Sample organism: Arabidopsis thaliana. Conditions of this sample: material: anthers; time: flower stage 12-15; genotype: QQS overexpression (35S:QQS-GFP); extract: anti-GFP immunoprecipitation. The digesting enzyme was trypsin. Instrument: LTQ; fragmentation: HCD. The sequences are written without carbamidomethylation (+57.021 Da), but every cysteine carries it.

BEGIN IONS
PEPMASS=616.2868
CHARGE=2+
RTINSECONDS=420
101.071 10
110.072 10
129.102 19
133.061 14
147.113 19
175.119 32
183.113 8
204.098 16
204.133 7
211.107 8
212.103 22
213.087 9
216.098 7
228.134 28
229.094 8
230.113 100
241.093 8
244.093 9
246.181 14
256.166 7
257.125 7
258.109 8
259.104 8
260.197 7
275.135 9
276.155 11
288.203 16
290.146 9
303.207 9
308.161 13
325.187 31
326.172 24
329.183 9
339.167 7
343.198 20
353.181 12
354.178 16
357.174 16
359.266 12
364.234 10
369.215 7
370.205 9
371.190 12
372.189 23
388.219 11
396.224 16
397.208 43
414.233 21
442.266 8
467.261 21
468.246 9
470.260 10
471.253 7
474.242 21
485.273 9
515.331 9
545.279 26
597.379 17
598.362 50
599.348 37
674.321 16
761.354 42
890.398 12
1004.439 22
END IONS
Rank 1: LNNESEAGNQR (confidence 99%)
Modifications: none
Monoisotopic mass: 1230.5589 Da
Error: +0.1 ppm
Matched intensity: 20%
Bonds covered: 7 of 10
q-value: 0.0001
Observed mass: 1230.559 Da
Assignments:
mz,ion
175.12,y1
474.24,y4
545.28,y5
674.32,y6
761.35,y7
890.40,y8
1004.44,y9
228.13,b2
211.11,b2-NH3
101.07,Imm-Q